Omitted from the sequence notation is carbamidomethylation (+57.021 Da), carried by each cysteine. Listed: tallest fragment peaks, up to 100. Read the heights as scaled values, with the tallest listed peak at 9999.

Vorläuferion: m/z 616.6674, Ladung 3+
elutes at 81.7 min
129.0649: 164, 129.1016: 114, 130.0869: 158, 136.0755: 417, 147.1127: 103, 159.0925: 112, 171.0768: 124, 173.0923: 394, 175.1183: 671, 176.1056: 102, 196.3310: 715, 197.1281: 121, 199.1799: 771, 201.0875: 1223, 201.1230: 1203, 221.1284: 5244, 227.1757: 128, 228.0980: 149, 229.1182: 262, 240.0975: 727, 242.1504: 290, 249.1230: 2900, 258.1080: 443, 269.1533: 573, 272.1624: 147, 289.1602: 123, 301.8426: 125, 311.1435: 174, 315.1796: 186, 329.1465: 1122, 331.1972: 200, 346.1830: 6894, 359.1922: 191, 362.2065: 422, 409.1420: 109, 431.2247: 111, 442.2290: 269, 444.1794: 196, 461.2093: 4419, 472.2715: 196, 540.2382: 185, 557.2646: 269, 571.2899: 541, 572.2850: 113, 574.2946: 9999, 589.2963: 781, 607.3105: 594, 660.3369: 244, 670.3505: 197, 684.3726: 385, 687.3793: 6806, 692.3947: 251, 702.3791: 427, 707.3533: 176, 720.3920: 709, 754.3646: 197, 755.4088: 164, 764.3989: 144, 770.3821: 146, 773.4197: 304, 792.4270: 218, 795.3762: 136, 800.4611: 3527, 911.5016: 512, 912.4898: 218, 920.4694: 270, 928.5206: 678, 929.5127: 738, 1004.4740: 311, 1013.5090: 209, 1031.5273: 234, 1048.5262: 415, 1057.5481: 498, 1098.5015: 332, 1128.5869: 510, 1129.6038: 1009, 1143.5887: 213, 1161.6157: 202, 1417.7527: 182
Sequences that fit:
1. TFLSTGIAEQLIIDGNR | 99%
Chemical formula: C81H134N22O27
Calculated mass: 1846.9789 Da
Precursor error: +0.8 ppm
Bond coverage: 13 of 16
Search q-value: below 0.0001
Taxon: Sordaria macrospora
Precursor neutral mass: 1846.980 Da
Annotation: 173.09: AE-CO internal | 175.12: y1 | 199.18: LI-CO internal | 201.09: AE internal | 201.12: LS internal | 221.13: a2 | 227.18: LI internal | 229.12: ID internal | 240.10: EQ-H2O internal | 242.15: QL internal | 249.12: b2 | 258.11: EQ internal | 272.16: TGI internal | 289.16: y2 | 329.15: AEQ internal | 346.18: y3 | 359.19: LSTG internal | 362.21: b3 | 431.22: b4-H2O | 442.23: IAEQ internal | 444.18: y4-NH3 | 461.21: y4 | 557.26: y5-NH3 | 574.29: y5 | 589.30: b6-H2O | 607.31: b6 | 670.35: y6-NH3 | 687.38: y6 | 692.39: a7 | 702.38: b7-H2O | 720.39: b7 | 773.42: b8-H2O | 800.46: y7 | 911.50: y8-NH3 | 920.47: b9 | 928.52: y8 | 1048.53: b10 | 1057.55: y9 | 1128.59: y10 | 1143.59: b11-H2O | 1161.62: b11

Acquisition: Organism: Sordaria macrospora. Sample details: strain: R19027 (wild type); genotype: wild type; genome: PRJNA391581; material: mycelium; time: 7 days; medium: BMM liquid medium; method: trypsin digestion, pH 8. Digested with trypsin.